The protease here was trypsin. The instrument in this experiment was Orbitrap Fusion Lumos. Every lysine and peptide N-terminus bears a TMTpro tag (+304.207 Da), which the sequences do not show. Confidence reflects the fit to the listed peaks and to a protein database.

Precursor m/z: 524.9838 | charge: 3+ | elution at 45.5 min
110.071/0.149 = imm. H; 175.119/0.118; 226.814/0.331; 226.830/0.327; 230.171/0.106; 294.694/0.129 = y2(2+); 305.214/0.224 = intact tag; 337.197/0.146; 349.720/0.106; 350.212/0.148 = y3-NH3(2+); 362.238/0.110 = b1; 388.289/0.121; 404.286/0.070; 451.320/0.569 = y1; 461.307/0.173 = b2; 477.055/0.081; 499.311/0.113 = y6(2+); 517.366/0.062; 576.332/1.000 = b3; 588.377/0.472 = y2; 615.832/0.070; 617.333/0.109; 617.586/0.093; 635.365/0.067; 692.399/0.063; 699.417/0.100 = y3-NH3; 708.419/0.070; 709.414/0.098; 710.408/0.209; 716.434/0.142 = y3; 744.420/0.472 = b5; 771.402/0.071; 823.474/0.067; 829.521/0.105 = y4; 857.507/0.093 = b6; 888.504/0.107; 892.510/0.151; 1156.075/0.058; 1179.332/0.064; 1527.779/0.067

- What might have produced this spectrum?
  GVDPALQHK, 99%

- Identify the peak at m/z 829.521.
  The identity of the m/z 829.521 peak is y4: the last 4 residues (LQHK), charge 1+.

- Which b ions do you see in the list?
  b1, b2, b3, b5 and b6.

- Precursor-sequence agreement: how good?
  The calculated m/z equals 524.9833; accordingly, the error equals +1.0 ppm.

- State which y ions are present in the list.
  y1, y2, y3, y4 and y6.